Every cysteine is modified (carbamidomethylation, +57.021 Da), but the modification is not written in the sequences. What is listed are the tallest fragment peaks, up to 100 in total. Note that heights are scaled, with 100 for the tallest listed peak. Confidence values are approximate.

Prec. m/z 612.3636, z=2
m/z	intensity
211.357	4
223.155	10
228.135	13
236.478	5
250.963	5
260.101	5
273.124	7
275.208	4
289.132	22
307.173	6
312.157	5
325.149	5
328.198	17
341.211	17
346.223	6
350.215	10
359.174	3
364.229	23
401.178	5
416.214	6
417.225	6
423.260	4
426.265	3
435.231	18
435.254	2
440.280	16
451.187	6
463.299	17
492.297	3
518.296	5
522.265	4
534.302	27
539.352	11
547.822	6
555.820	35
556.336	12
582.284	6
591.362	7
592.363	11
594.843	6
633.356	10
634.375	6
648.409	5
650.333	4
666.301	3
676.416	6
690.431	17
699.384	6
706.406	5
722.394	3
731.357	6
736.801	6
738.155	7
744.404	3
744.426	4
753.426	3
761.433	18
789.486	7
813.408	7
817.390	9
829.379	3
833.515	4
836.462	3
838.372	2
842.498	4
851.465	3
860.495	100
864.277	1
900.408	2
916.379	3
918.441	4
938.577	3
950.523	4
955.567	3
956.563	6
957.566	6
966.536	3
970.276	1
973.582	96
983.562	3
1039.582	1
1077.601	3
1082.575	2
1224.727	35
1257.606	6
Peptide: LHIVQVVCKK (near certain, 99%)
Modified residues: only the fixed ones
Theoretical neutral mass: 1222.7220 Da
Mass error: -7.6 ppm
Matched intensity: 56%
Bonds covered: 9 of 9
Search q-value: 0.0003
Source protein: Chloride intracellular channel protein 1 (Clic1, Q9Z1Q5)
Measured neutral mass: 1222.713 Da
Peak assignments: 223.155 is a2, 228.135 is int(VQ), 275.208 is y2, 289.132 is int(CK), 346.223 is b3-H2O, 350.215 is int(HIV), 359.174 is int(VVC), 364.229 is b3, 417.225 is y3-H2O, 426.265 is int(VQVV), 435.231 is y3, 463.299 is b4, 534.302 is y4, 555.820 is y9++, 591.362 is b5, 690.431 is b6, 744.404 is y6-NH3, 761.433 is y6, 789.486 is b7, 860.495 is y7, 956.563 is y8-NH3, 957.566 is y8-NH3 13C, 973.582 is y8, 1077.601 is b9

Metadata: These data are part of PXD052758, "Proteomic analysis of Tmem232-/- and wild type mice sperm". Source organism: Mus musculus. The sample: material: sperm from caudal epididymis; time: 8 weeks old; multiplexed genotypes: Tmem232 knockout and wild type. The proteins underwent trypsin digestion. Acquired on timsTOF Pro. Peaks come from MaxQuant's processed lists, in which most multiply charged fragments are given as 1+.